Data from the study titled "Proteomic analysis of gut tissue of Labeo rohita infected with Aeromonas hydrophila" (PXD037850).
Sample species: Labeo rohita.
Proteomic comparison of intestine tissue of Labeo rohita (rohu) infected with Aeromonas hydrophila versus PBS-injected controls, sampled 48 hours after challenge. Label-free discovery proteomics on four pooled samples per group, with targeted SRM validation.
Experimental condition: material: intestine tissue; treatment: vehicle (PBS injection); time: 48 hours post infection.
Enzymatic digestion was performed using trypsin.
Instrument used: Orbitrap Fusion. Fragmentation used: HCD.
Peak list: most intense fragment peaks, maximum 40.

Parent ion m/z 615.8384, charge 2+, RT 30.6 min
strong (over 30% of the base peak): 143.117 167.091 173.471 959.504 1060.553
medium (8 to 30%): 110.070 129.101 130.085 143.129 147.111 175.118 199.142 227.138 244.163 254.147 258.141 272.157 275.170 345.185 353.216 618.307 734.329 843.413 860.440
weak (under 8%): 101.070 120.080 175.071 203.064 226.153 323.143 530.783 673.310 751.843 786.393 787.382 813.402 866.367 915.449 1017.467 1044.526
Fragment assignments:
* 147.11 = y1
* 275.17 = y2
* 618.31 = y5
* 860.44 = y7
* 959.50 = y8
* 1060.55 = y9
* 530.78 = y9++
* 272.16 = b2
* 843.41 = b7
* 129.10 = y1-H2O
* 130.09 = y1-NH3
* 258.14 = y2-NH3
* 254.15 = b2-H2O
* 353.22 = b3-H2O
* 143.12 = a1
* 244.16 = a2
* 101.07 = immonium Q
Peptide candidates:
  [Carbamidomethyl]-ITVNKDDIQK: 0.80